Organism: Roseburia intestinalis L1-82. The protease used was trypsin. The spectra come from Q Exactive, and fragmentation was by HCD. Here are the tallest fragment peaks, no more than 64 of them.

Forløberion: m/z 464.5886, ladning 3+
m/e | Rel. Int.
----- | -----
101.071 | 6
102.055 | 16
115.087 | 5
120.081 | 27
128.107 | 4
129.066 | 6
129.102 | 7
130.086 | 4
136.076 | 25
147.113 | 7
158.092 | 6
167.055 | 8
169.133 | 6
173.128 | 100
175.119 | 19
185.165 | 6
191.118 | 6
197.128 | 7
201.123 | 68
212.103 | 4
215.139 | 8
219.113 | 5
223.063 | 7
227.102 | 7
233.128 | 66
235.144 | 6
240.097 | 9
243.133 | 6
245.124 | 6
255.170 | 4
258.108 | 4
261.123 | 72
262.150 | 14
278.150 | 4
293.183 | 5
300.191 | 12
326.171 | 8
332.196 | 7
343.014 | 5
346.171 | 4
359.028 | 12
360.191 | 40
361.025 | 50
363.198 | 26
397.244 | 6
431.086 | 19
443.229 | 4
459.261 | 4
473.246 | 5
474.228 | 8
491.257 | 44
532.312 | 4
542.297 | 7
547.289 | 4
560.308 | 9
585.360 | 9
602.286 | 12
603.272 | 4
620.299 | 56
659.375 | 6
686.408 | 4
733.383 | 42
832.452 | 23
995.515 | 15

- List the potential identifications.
  SLVPYVIEQTSR
Probability: 0.99
Lower-ranked matches: nothing close

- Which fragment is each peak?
  101.071: imm Q
102.055: imm E
136.076: imm Y
158.092: y1-NH3
169.133: int. VP-CO
173.128: a2
175.119: y1
197.128: int. VP
201.123: b2
215.139: int. IE-CO
233.128: int. PY-CO
240.097: int. EQ-H2O
243.133: int. IE
245.124: y2-NH3
258.108: int. EQ
261.123: int. PY
262.150: y2
300.191: b3
346.171: y3-NH3
360.191: int. VPY
363.198: y3
397.244: b4
459.261: int. VPYV
473.246: y4-H2O
474.228: y4-NH3
491.257: y4
532.312: a5
542.297: b5-H2O
560.308: b5
602.286: y5-H2O
603.272: y5-NH3
620.299: y5
659.375: b6
733.383: y6
832.452: y7
995.515: y8

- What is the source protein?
  ATP-dependent Clp protease proteolytic subunit (clpP, C7GE01), residues 2 to 13.

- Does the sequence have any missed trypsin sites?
  Missed sites: 0.

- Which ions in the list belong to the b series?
  b2, b3, b4, b5 and b6.